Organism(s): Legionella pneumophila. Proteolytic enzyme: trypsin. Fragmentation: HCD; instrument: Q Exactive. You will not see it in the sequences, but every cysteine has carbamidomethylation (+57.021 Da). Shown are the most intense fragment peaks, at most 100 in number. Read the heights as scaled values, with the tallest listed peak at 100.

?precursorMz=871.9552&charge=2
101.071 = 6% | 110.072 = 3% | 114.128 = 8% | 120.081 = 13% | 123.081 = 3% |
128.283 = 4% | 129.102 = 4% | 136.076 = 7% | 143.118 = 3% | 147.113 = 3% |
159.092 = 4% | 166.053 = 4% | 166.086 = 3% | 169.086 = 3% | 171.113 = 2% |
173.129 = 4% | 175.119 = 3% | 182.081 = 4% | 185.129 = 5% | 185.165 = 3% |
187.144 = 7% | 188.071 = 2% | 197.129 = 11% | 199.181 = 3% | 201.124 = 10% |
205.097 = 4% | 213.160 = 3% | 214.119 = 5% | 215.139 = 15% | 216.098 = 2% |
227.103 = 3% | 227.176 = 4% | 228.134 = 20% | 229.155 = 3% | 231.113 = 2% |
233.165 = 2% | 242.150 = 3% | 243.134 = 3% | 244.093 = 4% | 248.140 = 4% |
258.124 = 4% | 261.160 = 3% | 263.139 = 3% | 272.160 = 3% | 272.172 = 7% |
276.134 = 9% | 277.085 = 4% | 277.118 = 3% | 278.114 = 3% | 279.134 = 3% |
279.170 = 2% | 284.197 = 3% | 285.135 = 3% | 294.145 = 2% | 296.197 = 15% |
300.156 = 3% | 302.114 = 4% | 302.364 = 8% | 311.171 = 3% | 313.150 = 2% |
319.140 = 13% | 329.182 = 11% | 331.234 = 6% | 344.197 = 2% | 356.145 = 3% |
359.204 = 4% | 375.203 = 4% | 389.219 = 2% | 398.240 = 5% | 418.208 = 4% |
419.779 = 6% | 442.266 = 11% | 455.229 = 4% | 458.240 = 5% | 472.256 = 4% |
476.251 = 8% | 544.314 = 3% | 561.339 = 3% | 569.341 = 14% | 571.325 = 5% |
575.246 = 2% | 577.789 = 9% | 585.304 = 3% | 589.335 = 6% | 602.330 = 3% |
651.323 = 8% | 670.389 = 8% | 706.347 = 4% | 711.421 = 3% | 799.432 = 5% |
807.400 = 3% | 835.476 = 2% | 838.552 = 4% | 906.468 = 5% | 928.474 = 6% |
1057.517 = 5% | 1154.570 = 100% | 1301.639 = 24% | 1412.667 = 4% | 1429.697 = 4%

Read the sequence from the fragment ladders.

With a charge of 2+, the precursor at m/z 871.9552 amounts to 1741.896 Da as a neutral molecule.

Reading from the C-terminal end, the y series starts at water plus a proton (19.018):
y1 175.119: +156.101 = R
y2 272.172: +97.053 = P
y3 359.204: +87.032 = S
y5 569.341: +210.137 = perhaps L/I + P (order unknown)
y6 670.389: +101.048 = T
y7 799.432: +129.043 = perhaps E
y8 928.474: +129.042 = E
y9 1057.517: +129.043 = E
y10 1154.570: +97.053 = P
y11 1301.639: +147.069 = F
y12 1429.697: +128.058 = Q
How far from the last y ion to MH+? 313.21 = a gap, not read here

Take a proton (1.007) as the start and read the b series from the N-terminus:
b2 215.139: +214.132 = perhaps L/I + T (order unknown)
b4 442.266: +227.127 = perhaps A + R, or L/I + N, or Q + V (order unknown)
b5 589.335: +147.069 = F

Between the cleavages of b 215.139 and y 1429.697, by the precursor mass: 99.07 = V

These steps get as far as [214.132]VQFPEE[129.043]T[210.137]SPR, leaving the gaps open.

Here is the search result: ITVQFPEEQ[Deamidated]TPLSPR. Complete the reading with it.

- IT: calculated 214.132, observed 214.132
- Q[Deamidated]: calculated 129.043, observed 129.043
- PL: calculated 210.137, observed 210.137
Total: 1741.889 Da calculated, 1741.896 Da from the precursor.

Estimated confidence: very high, 99%
Peak assignments: 101.071 immonium Q, 120.081 immonium F, 173.129 TV-CO internal, 175.119 y1, 187.144 a2, 197.129 b2-H2O, 201.124 TV internal, 215.139 b2, 227.103 PE internal, 228.134 VQ internal, 248.140 QF-CO internal, 272.172 y2, 276.134 QF internal, 296.197 b3-H2O, 311.171 TVQ-H2O internal, 329.182 TVQ internal, 356.145 PEE internal, 359.204 y3, 375.203 VQF internal, 442.266 b4, 472.256 VQFP internal, 476.251 TVQF internal, 561.339 a5, 569.341 y5, 571.325 b5-H2O, 577.789 y10++, 589.335 b5, 651.323 y11++, 670.389 y6, 706.347 y12-H2O++, 799.432 y7, 928.474 y8, 1057.517 y9, 1154.570 y10, 1301.639 y11, 1412.667 y12-NH3, 1429.697 y12